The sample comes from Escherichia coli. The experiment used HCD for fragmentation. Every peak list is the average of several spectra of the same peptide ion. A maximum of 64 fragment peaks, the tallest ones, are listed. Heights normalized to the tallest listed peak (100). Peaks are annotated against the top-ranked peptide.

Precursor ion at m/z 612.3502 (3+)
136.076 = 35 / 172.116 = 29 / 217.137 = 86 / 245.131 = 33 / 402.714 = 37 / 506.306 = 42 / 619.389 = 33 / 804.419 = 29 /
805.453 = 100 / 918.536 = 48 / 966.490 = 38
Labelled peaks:
m/z 506.306: y4+
m/z 619.389: y5+
m/z 805.453: y7+
m/z 918.536: y8+
m/z 245.131: b2+
m/z 804.419: b7+
m/z 402.714: b7++
m/z 217.137: a2+
Peptide candidates: {"MILHTHALIGEILAFR": 0.90}
Modifications: none | Formula: C85H139N23O20S | Calculated mass: 1834.0287 Da | Protein's organism: Escherichia coli | Residues the ladder does not order: M1-I2, L3-A7, G10-E11, L13-R16